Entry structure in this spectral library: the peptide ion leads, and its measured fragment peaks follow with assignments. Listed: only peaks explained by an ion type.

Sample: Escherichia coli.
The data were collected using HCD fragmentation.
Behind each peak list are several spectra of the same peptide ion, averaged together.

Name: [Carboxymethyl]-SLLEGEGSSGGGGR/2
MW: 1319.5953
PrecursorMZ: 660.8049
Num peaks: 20
118.050 11 a1
158.093 8 y1-NH3
175.120 20 y1
215.139 15 int. LE-CO
231.134 79 a2
232.141 10 y2
243.134 26 int. LE
259.129 100 b2
300.154 11 int. LEG
372.212 22 b3
403.205 12 y5
490.240 18 y6
531.747 7 y12++
577.270 14 y7
634.292 49 y8
763.328 19 y9
820.353 98 y10
931.390 11 y11-H2O
949.398 62 y11
1062.481 37 y12
Conf.: high

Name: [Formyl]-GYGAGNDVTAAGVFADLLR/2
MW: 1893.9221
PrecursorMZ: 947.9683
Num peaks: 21
120.081 65 imm F
136.076 53 imm Y
175.119 37 y1
183.113 17 int. VT-H2O
201.122 21 int. VT
228.135 20 int. AGV
249.086 17 b2
306.109 100 b3
377.144 56 b4
401.289 29 y3
434.165 19 b5
516.320 17 y4
587.352 18 y5
663.238 37 b7
734.424 38 y6
890.505 61 y8
961.546 48 y9
1032.586 39 y10
1133.634 90 y11
1134.654 62 y11 isotope
1232.707 23 y12
Conf.: high